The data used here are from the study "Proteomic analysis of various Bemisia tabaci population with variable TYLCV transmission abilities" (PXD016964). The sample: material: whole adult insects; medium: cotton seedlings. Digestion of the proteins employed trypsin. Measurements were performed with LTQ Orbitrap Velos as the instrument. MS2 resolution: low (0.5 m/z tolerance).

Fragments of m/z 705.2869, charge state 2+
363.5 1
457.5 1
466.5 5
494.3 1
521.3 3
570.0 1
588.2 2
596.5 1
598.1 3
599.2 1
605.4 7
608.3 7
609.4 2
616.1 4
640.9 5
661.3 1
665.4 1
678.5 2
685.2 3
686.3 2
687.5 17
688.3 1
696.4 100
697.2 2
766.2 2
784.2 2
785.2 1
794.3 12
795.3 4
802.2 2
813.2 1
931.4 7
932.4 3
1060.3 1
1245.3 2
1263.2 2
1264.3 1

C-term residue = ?
Lysine, i.e. K.

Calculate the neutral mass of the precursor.
Evaluating 2 × (m/z − 1.00728) gives 1408.559 Da.

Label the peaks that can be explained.
ion	m/z
y5	521.3
b5-H2O	598.1
b5-H2O M+1	599.2
y11++	605.4
y6	608.3
y6 M+1	609.4
b5	616.1
y12++	640.9
b6-H2O	685.2
b6-H2O M+1	686.3
prec-H2O++	696.4
b7-H2O	784.2
b7-H2O M+1	785.2
y8	794.3
y8 M+1	795.3
b7	802.2
y9	931.4
y9 M+1	932.4
b12	1263.2
b12 M+1	1264.3

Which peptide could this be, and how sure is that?
#1 EAC[Methylthio]EHSVSSATDK (confidence 99%)

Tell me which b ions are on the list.
b5, b7 and b12.